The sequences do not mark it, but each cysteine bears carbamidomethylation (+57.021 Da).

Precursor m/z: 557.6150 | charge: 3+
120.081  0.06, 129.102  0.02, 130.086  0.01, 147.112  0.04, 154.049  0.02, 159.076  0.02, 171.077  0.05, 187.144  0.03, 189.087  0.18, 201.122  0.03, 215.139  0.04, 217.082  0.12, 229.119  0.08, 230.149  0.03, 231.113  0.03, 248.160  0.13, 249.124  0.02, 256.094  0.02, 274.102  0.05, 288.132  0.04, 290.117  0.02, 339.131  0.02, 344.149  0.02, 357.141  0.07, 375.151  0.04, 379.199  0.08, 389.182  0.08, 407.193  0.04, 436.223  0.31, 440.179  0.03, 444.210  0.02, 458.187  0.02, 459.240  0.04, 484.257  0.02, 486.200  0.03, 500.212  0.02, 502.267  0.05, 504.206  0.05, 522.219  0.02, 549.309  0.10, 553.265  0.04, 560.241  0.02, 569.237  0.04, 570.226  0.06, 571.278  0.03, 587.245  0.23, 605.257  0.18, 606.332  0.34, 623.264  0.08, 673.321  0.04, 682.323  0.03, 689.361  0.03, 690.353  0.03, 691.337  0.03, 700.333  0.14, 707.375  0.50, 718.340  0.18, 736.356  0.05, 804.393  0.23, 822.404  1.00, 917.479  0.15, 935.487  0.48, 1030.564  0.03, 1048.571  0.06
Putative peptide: SEGTFTIIDTGIGMTK - almost certain
Molecular formula: C72H119N17O26S
Theoretical neutral mass: 1669.8233 Da
Mass error: -0.1 ppm
Explained intensity: 83%
Bond coverage: 14 of 15
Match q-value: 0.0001
Source protein: Heat shock protein 83 (LOC113496266, A0A7E5VSK5)
Location: 80-95
Fragment matches:
147.112 → y1 +K
248.160 → y2 +T
379.199 → y3 +M
436.223 → y4 +G
549.309 → y5 +I
606.332 → y6 +G
707.375 → y7 +T
822.404 → y8 +D
935.487 → y9 +I
1048.571 → y10 +I
217.082 → b2 +SE
274.102 → b3 +G
375.151 → b4 +T
522.219 → b5 +F
623.264 → b6 +T
736.356 → b7 +I
129.102 → y1-H2O
130.086 → y1-NH3
230.149 → y2-H2O
689.361 → y7-H2O
690.353 → y7-NH3
804.393 → y8-H2O
917.479 → y9-H2O
459.240 → y9-H2O++
1030.564 → y10-H2O
256.094 → b3-H2O
357.141 → b4-H2O
504.206 → b5-H2O
605.257 → b6-H2O
718.340 → b7-H2O
189.087 → a2
159.076 → int(GT)
187.144 → int(TI-CO)
201.122 → int(ID-CO)
215.139 → int(TI)
229.119 → int(ID)
231.113 → int(TF-H2O)
249.124 → int(TF)
290.117 → int(GMT)
407.193 → int(GTFT)
120.081 → imm(F)

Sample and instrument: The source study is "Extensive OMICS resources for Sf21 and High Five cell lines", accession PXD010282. Species listed for the study: Spodoptera frugiperda and Trichoplusia ni. The sample: strain: High Five; material: cells; extract: tryptic peptides, high pH reversed-phase prefractionated; method: MaxQuant Andromeda peak list, HCD FTMS. Cleaved with trypsin. Peaks come from MaxQuant's processed lists, in which most multiply charged fragments are given as 1+.